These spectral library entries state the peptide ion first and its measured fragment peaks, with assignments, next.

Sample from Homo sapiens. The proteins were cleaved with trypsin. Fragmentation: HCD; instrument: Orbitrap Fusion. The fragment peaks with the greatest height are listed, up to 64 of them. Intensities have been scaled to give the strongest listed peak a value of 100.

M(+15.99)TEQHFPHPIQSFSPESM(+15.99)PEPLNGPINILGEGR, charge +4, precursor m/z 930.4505
-----
284.1615 | 6
296.1249 | 9
324.1557 | 6 "internal PEP"
325.1899 | 10 "internal PLN"
418.2066 | 14 "y4"
443.1609 | 6
461.1701 | 5 "internal PESM(+15.99)"
531.2917 | 13 "y5"
585.3748 | 6
644.3781 | 5 "y6"
666.8694 | 7 "y13-NH3++"
675.3828 | 32 "y13++"
681.8196 | 5 "b11++"
758.4198 | 11 "y7"
779.9286 | 5
788.4330 | 14 "y15++"
789.8560 | 5
790.3267 | 8 "b6"
798.8716 | 5 "b13++"
833.3807 | 19 "b14-H2O++"
842.3883 | 30 "b14++"
910.4520 | 5
911.5362 | 22
912.5522 | 10
915.4695 | 6
921.9554 | 5
922.4442 | 5
945.5272 | 5
955.4335 | 17 "b16++"
960.5350 | 6
968.5581 | 19 "y9"
989.9434 | 17 "b17-H2O++"
998.9534 | 12 "b17++"
1004.0538 | 5
1024.4287 | 13 "b8"
1025.5923 | 36
1027.0581 | 10
1031.4678 | 11
1040.4506 | 9
1040.9681 | 11
1063.4639 | 18 "b18-H2O++"
1064.9502 | 8
1072.4688 | 26 "b18++"
1082.5759 | 7
1090.5712 | 6
1115.5869 | 5
1122.5785 | 5
1139.6244 | 38 "y11"
1141.6132 | 9
1153.4952 | 6
1154.0054 | 11
1164.1288 | 9
1164.6163 | 14
1185.5220 | 15 "b20++"
1244.1415 | 8
1244.6348 | 15
1252.6881 | 5
1263.6735 | 5
1266.7445 | 5
1332.7406 | 13 "y13-NH3"
1349.7609 | 100 "y13"
1403.7776 | 6
1575.8580 | 15 "y15"
1683.7598 | 7 "b14"
-----
How sure: 0.99

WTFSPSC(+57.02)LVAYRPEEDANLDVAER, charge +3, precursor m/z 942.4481
-----
215.1189 | 3
216.1141 | 4
235.1082 | 3 "internal FS"
242.1300 | 6
243.1131 | 2
249.1245 | 2 "internal TF"
253.0987 | 4
260.1407 | 10 "a2"
270.1250 | 14 "b2-H2O"
271.1063 | 7
288.1347 | 15 "b2"
336.1575 | 2 "internal TFS"
390.1818 | 2
417.1931 | 11 "b3-H2O"
418.1892 | 3
435.2034 | 3 "b3"
458.2061 | 2 "internal PSC(+57.02)L"
474.2689 | 15 "y4"
494.2406 | 2 "a4"
504.2239 | 4 "b4-H2O"
505.2170 | 2
522.2393 | 5 "b4"
557.2765 | 2 "internal PSC(+57.02)LV"
589.2935 | 2 "y5"
757.3701 | 6 "y13++"
768.7044 | 11
797.7152 | 3 "y21+++"
816.4262 | 2 "y7"
838.9003 | 7 "y14++"
874.4182 | 23 "y15++"
887.4614 | 14 "y8"
922.0930 | 2
923.9543 | 17 "y16++"
933.4932 | 2
936.7721 | 3 "precursor-NH3+++"
937.1208 | 2
980.4922 | 10 "y17++"
1002.4925 | 2 "y9"
1060.5096 | 10 "y18++"
1104.0325 | 14 "y19++"
1131.5281 | 4 "y10"
1143.5688 | 3
1144.0436 | 4 "y20-NH3++"
1152.0715 | 2
1152.5616 | 100 "y20++"
1187.0684 | 2 "y21-H2O++"
1187.5670 | 3 "y21-NH3++"
1196.0767 | 52 "y21++"
1197.5306 | 4
1260.6034 | 3 "y22-H2O++"
1269.6033 | 64 "y22++"
1271.0844 | 7
1274.5741 | 2
1311.6261 | 3 "y23-NH3++"
1320.1270 | 21 "y23++"
1321.6044 | 2
1357.6322 | 8 "y12"
1417.6450 | 4
1418.6292 | 2
1422.7758 | 3
1651.7469 | 2
1830.8582 | 4
1831.8304 | 4
2064.9387 | 2
-----
How sure: 0.99

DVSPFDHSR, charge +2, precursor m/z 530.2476
-----
74.0610 | 9
84.0453 | 9
84.0816 | 77
86.0973 | 98
87.0560 | 8
101.0717 | 22
102.0558 | 7
110.0720 | 40 "imm. H"
120.0815 | 9 "imm. F"
129.1028 | 100
130.0869 | 15
131.0816 | 6
136.0763 | 34
141.0664 | 10
147.1134 | 27
157.0979 | 8
173.0927 | 8
175.1197 | 24 "y1"
178.1347 | 9
185.0927 | 7
185.1658 | 26
187.1085 | 56 "a2"
201.1241 | 7
213.1604 | 7
214.1561 | 6
215.1033 | 27 "b2"
223.1561 | 14
226.1198 | 9
242.1521 | 8
244.1316 | 9
246.1825 | 28
247.1111 | 9
251.1515 | 16
288.2033 | 7
313.1900 | 8
379.6841 | 45 "y6++"
399.2106 | 19 "y3"
414.1955 | 8 "y7-H2O++"
423.1999 | 33 "y7++"
442.2357 | 14
474.2570 | 16
488.2578 | 12
514.2392 | 14 "y4"
516.3168 | 6
601.2806 | 9
610.3353 | 6
617.3489 | 8
627.3602 | 16
645.3624 | 9
661.3058 | 16 "y5"
695.4226 | 23
715.4160 | 10
716.4109 | 18
718.3666 | 14
742.4009 | 8
758.3604 | 39 "y6"
772.3939 | 8
773.4180 | 29
810.4526 | 11
813.4429 | 6
817.4349 | 8
845.3936 | 24 "y7"
846.4560 | 16
884.4502 | 6
-----
How sure: 0.99

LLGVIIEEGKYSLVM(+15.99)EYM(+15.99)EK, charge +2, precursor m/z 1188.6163
-----
199.1814 | 12 "a2"
227.1766 | 20 "b2"
270.1819 | 19 "internal LGV"
284.1976 | 33 "b3"
355.2726 | 38 "a4"
383.2667 | 67 "b4"
423.1934 | 14 "y3"
451.3311 | 7
468.3573 | 18 "a5"
496.3517 | 42 "b5"
512.3091 | 8
522.2616 | 7 "y4-CH4SO"
586.2581 | 14 "y4"
609.4378 | 11 "b6"
625.3969 | 13
641.3523 | 7
715.2999 | 10 "y5"
738.4760 | 9 "b7"
754.4436 | 7
798.3344 | 25 "y6-CH4SO"
862.3350 | 20 "y6"
867.5251 | 9 "b8"
897.4040 | 12 "y7-CH4SO"
940.9380 | 10 "y15++"
961.4003 | 10 "y7"
965.4828 | 8 "y16-CH4SO++"
965.9859 | 13 "y16-CH4SO++ iso1"
997.4743 | 10 "y16++"
1033.5305 | 8
1043.5292 | 10
1052.6527 | 8 "b10"
1074.4902 | 8 "y8"
1075.5085 | 11
1076.0336 | 11
1097.5227 | 17 "y9-CH4SO"
1124.6193 | 30
1125.1145 | 47
1147.6100 | 8
1156.6234 | 100
1161.5234 | 20 "y9"
1179.6183 | 10 "precursor-H2O++"
1180.1011 | 16 "precursor-NH3++"
1197.7053 | 12 "b11-H2O"
1215.7017 | 17 "b11"
1260.5897 | 21 "y10-CH4SO"
1324.5856 | 19 "y10"
1381.6959 | 9
1445.6991 | 27 "y12-CH4SO"
1509.7086 | 23 "y12"
1514.8804 | 12 "b14"
1574.7532 | 15 "y13-CH4SO"
1638.7517 | 14 "y13"
1639.7677 | 20 "y13 iso1"
1703.7880 | 25 "y14-CH4SO"
1752.8529 | 9
1753.8855 | 7
1767.8064 | 23 "y14"
1768.7820 | 21
1816.8909 | 28
1880.8853 | 22 "y15"
1929.9819 | 11
1930.9456 | 13
1993.9843 | 9 "y16"
1994.9579 | 11
-----
How sure: 0.99